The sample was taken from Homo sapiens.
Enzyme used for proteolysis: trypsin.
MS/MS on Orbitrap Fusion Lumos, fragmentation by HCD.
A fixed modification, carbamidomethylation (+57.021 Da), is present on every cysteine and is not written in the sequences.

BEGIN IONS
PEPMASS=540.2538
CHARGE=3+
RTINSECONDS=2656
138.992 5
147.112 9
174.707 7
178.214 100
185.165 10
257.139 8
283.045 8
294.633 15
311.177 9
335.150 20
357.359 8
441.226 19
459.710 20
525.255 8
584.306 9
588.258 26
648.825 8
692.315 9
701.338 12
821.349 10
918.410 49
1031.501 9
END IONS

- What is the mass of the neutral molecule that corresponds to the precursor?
  A neutral mass of 1617.740 Da follows from (m/z − 1.00728) × 3.

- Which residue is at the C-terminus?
  Arginine (R)

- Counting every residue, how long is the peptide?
  Residue count: 12.

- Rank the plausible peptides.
  HFVGM[Oxidation]LPEK[GG]DCR (prob. 0.99)

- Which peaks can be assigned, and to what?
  [(918.410, "y6+"), (588.258, "b5+"), (459.710, "y6++"), (335.150, "y2+"), (441.226, "b4+"), (294.633, "b5++"), (701.338, "b6+"), (821.349, "y5+"), (692.315, "y4+"), (1031.501, "y7+"), (257.139, "a2+")]

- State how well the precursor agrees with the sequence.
  Against the calculated m/z of 540.2537, the error is +0.2 ppm.